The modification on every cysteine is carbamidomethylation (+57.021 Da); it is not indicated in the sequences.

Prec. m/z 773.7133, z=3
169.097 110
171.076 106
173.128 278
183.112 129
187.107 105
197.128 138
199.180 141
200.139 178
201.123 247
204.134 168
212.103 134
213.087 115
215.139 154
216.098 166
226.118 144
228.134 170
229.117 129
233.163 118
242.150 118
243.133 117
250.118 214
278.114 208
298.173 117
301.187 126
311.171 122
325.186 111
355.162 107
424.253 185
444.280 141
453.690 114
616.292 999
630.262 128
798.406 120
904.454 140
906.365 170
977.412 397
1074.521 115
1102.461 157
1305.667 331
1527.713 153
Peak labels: none made
Putative IDs: no peptide assigned

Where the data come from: Organism: Mus musculus. Conditions of this sample: strain: NOD; material: pancreatic islets. The proteins had been digested by trypsin. MS used: timsTOF. Charge deconvolution was applied to those fragments whose charge was readable.